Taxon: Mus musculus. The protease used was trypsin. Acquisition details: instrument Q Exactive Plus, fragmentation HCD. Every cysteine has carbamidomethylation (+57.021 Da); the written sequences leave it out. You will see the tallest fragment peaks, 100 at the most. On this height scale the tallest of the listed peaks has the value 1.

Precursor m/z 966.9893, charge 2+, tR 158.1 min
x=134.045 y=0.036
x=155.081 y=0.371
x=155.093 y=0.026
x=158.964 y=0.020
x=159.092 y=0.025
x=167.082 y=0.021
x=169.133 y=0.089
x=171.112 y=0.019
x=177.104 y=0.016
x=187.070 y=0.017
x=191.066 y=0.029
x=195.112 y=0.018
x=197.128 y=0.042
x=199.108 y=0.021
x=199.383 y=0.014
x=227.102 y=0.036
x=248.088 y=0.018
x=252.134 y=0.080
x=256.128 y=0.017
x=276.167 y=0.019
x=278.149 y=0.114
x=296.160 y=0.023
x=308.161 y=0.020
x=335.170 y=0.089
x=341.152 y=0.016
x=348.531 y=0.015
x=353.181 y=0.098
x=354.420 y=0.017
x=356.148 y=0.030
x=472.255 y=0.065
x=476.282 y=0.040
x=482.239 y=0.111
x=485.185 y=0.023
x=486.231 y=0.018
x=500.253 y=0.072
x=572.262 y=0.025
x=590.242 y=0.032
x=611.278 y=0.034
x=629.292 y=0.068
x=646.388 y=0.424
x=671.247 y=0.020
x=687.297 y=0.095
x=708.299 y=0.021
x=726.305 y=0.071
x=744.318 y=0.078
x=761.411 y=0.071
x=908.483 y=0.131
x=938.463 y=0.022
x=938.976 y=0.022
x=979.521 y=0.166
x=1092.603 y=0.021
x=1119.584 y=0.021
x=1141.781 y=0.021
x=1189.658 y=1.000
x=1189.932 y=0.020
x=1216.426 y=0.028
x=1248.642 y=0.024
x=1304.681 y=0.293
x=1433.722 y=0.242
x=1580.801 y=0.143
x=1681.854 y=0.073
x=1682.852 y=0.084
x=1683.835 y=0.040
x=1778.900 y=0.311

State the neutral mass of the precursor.
1931.964 Da, from (m/z − 1.00728) × 2.

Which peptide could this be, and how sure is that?
GPPTFEDPLAFDGLSLTR - 99%

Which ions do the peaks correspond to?
1189.658 (y11+), 646.388 (y6+), 155.081 (b2+), 1778.900 (y16+), 1304.681 (y12+), 1433.722 (y13+), 979.521 (y9+), 1580.801 (y14+), 908.483 (y8+), 278.149 (int PPT-H2O), 482.239 (b5-H2O+), 353.181 (b4+), 687.297 (int PPTFED), 335.170 (b4-H2O+), 1682.852 (y15+ M+1), 252.134 (b3+), 744.318 (b7+), 1681.854 (y15+), 500.253 (b5+), 761.411 (y7+), 726.305 (b7-H2O+), 629.292 (b6+), 472.255 (a5+), 476.282 (y4+), 611.278 (b6-H2O+), 590.242 (int PTFED), 296.160 (int PPT), 1092.603 (y10+), 199.108 (int PT), 171.112 (int GL), 276.167 (y2+), 195.112 (int PP)

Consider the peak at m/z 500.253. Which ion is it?
The identity of the m/z 500.253 peak is b5+: the first 5 residues (GPPTF), charge 1+.

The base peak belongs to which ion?
The peak at m/z 1189.658 is y11+: the last 11 residues (PLAFDGLSLTR), charge 1+.

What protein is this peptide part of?
Ecotropic viral integration site 5 like (Evi5l, H3BKQ3), residues 719 to 736.

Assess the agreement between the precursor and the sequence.
Theoretical m/z 966.9887; mass error +0.6 ppm.